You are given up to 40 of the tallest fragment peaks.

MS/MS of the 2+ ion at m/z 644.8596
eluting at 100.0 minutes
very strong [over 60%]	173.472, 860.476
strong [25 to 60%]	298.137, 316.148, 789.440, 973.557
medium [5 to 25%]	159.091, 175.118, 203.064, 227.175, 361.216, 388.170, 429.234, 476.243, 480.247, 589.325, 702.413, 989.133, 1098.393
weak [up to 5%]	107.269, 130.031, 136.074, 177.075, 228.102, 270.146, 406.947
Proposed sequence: DSLLASLLDSVR
Confidence: 0.99
Also possible: none close
Chemical formula: C55H97N15O20
Theoretical neutral mass: 1287.7034 Da
Error: +0.9 ppm
Backbone bonds with an ion: 9 of 11
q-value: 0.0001
Residues whose order the peaks leave open: D1-S2, S10-V11
Ion assignments: y1 = 175.118; b2 = 203.064; int LL = 227.175; b3-H2O = 298.137; b3 = 316.148; y3 = 361.216; b4 = 429.234; y4 = 476.243; y5 = 589.325; y6 = 702.413; y7 = 789.440; y8 = 860.476; y9 = 973.557

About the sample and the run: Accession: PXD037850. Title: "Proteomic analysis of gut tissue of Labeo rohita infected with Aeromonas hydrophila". Sample: Labeo rohita. The sample: material: intestine tissue; treatment: vehicle (PBS injection); time: 48 hours post infection. Digestion protease: trypsin. The instrument in this experiment was Orbitrap Fusion; ions were fragmented by HCD.